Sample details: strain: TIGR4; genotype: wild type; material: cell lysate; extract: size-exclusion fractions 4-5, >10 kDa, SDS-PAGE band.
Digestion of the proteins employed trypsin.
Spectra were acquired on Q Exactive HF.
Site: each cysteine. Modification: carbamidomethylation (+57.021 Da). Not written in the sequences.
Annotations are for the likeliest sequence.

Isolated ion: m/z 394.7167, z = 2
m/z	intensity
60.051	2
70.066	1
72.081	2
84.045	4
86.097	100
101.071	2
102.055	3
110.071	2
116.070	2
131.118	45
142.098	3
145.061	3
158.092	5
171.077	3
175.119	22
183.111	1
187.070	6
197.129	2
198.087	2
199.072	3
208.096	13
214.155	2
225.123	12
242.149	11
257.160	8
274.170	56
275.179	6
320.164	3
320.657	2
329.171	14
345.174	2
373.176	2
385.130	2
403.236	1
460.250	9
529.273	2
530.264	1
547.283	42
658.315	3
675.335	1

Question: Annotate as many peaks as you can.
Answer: 175.119: y1 +R | 460.250: y4 +GEV | 547.283: y5 +S | 675.335: y6 +Q | 242.149: b2 +LQ | 158.092: y1-NH3 | 257.160: y2-NH3 | 529.273: y5-H2O | 658.315: y6-NH3 | 329.171: y6-H2O 2+ | 225.123: b2-NH3 | 214.155: a2 | 145.061: internal-SG | 187.070: internal-GE | 72.081: imm. V | 84.045: imm. E-H2O | 86.097: imm. L/I | 101.071: imm. Q | 102.055: imm. E

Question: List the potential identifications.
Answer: LQSGEVR - 0.99

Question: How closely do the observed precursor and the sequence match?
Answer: Calc. m/z 394.7167, error 0.0 ppm.

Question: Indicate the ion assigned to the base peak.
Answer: The ion at m/z 86.097 is imm. L/I, corresponding to the immonium ion of leucine or isoleucine.

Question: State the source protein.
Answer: Large ribosomal subunit protein uL2 (rplB, Q04MN3, Streptococcus pneumoniae), residues 176 to 182.